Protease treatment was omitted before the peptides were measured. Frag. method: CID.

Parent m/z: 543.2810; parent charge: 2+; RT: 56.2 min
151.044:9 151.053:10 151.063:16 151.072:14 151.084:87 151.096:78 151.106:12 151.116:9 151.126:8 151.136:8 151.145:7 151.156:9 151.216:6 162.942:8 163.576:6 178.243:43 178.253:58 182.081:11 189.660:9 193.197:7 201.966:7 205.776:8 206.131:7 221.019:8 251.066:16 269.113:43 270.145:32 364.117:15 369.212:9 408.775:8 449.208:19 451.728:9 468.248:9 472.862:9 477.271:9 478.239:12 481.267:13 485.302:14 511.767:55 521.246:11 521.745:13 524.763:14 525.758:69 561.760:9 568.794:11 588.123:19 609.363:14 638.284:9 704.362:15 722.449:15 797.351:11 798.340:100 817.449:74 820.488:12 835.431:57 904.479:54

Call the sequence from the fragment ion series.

The precursor appears at m/z 543.2810 with charge 2+; its neutral mass is 1084.547 Da.

y series from the C-terminal end, starting value H2O + H+ (19.018):
y1 182.081: +163.063 = Y
y2 269.113: +87.032 = S
y4 481.267: +212.154 = a gap that could be L/I + V
y5 609.363: +128.096 = K
y6 722.449: +113.086 = L/I
Going from the last y ion to the whole peptide (MH+): 363.11 = a stretch that the mass alone does not identify

b ladder from the N-terminus, baseline proton = 1.007:
b? 364.117: +363.110 = a stretch that the mass alone does not identify
b? 704.362: +340.245 = a stretch that the mass alone does not identify
b? 817.449: +113.087 = L/I
b? 904.479: +87.030 = S
From the last b ion to the whole peptide (MH+ - H2O): 163.07 = Y

Given the precursor mass, the b ion at 704.362 and the y ion at 481.267 break bonds that are 99.07 apart: V

These steps get as far as [363.110 Da]LKVLSY, leaving the gaps open. L = Leu or Ile.

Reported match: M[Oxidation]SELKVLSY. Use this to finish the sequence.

363.110 = M[Oxidation]SE (calculated 363.110)
Total: 1084.547 Da calculated, 1084.547 Da from the precursor.

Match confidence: 0.99
Fragment assignments: [(182.081, "y1"), (269.113, "y2"), (481.267, "y4"), (609.363, "y5"), (722.449, "y6"), (364.117, "b3"), (704.362, "b6"), (817.449, "b7"), (904.479, "b8")]